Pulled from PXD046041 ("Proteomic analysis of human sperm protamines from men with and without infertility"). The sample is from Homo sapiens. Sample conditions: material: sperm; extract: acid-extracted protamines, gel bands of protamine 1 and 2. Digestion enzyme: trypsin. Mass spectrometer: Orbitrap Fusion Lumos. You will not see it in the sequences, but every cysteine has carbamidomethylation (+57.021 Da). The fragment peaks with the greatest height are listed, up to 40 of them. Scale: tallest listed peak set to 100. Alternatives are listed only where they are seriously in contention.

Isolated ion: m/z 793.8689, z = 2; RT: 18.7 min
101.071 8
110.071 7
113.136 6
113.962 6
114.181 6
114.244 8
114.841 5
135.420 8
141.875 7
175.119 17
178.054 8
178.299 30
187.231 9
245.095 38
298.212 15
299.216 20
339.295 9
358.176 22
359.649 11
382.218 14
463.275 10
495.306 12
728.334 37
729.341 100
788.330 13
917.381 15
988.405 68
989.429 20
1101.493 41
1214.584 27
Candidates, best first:
1) GAPM[+15.9949]LLAEN[+0.9840]CSPGPR, moderate
Identified fragments: 175.119 is y1; 788.330 is y7; 917.381 is y8; 988.405 is y9; 1101.493 is y10; 1214.584 is y11; 101.071 is a2; 298.212 is internal LLA; 358.176 is internal PM[+15.9949]L